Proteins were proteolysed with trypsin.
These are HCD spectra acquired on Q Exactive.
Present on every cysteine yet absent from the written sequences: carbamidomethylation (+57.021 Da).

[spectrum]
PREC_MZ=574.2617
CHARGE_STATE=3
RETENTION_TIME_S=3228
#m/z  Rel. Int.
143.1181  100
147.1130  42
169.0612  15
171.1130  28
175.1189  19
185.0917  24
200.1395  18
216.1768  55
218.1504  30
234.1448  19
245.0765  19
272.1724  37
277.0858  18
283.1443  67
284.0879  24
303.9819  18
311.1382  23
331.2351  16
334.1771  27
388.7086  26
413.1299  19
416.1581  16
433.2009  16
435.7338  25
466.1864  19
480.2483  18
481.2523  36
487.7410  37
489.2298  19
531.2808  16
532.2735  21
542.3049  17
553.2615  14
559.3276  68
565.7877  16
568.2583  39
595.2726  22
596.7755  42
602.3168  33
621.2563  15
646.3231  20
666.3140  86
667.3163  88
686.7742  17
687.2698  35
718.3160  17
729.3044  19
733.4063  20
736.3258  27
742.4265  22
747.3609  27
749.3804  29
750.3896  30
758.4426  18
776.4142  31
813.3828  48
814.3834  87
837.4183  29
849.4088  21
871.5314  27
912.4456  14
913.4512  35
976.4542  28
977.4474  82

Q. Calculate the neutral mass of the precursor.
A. From (m/z − 1.00728) × 3 we get 1719.763 Da.

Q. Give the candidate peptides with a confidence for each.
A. QGDEVSMHYDPMIAK
How sure: firm
Also possible: none

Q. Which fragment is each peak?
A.
- 559.3276: y5
- 596.7755: y10(2+)
- 147.1130: y1
- 568.2583: precursor-18(3+)
- 487.7410: y8(2+)
- 687.2698: b12-17(2+)
- 218.1504: y2
- 837.4183: y7
- 284.0879: b3-17
- 413.1299: b4-17
- 200.1395: y2-18
- 686.7742: b12-18(2+)
- 542.3049: y5-17
- 331.2351: y3
- 416.1581: int(HYD)
- 169.0612: b2-17
- 621.2563: b11-18(2+)
- 553.2615: y9(2+)

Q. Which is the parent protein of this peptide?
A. Methylcrotonoyl-CoA carboxylase subunit alpha, mitochondrial (MCCC1, E1BGC1), residues 446 to 460.

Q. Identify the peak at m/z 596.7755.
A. mz=596.7755; ion=y10(2+); description=the last 10 residues (SMHYDPMIAK), charge 2+

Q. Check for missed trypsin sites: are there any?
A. No missed sites.